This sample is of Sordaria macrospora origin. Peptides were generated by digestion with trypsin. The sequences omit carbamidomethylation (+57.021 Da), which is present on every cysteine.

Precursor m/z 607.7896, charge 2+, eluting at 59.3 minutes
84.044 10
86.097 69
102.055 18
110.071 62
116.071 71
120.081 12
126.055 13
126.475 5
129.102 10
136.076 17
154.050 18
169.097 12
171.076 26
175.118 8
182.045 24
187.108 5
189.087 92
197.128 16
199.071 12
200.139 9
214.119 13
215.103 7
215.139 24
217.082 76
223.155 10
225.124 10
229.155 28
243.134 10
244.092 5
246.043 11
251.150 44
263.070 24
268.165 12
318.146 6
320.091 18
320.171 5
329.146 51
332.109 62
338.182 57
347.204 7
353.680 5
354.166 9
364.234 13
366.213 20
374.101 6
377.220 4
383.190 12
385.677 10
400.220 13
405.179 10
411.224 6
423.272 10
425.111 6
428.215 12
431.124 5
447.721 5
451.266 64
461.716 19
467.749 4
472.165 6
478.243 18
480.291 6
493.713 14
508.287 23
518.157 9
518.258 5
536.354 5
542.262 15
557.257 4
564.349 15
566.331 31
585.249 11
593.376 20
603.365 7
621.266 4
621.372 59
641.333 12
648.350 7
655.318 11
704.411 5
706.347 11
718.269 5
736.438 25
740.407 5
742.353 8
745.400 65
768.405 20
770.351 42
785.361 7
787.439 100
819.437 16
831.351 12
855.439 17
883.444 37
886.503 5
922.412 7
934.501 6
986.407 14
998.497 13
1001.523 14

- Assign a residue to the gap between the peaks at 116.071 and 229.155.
  The gap equals 113.084 and corresponds to leucine or isoleucine (L/I), which has a residue mass of 113.084.

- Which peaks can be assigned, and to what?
  84.044 -> E-H2O immonium, 86.097 -> L/I immonium, 102.055 -> E immonium, 110.071 -> H immonium, 116.071 -> y1, 189.087 -> a2, 199.071 -> b2-H2O, 217.082 -> b2, 229.155 -> y2, 318.146 -> int M[+15.9949]GL, 320.091 -> int DM[+15.9949]G, 320.171 -> int SLH-H2O, 332.109 -> b3, 338.182 -> int SLH, 364.234 -> int LHL, 366.213 -> y3, 405.179 -> int M[+15.9949]GLS, 451.266 -> int LSLH, 472.165 -> b5-CH4SO, 493.713 -> b9++, 518.157 -> b5-H2O, 566.331 -> y5, 585.249 -> b6-CH4SO, 718.269 -> b7-H2O, 736.438 -> y7, 831.351 -> b8-H2O, 934.501 -> y9-CH4SO, 998.497 -> y9

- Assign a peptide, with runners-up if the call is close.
  SEDM[+15.9949]GLSLHLP (confidence 99%)
Looks chimeric with: GGVDVPALEMVK [z=2] - 214.119 -> b3, 329.146 -> b4, 377.220 -> y3, 428.215 -> b5, 787.439 -> y7, 886.503 -> y8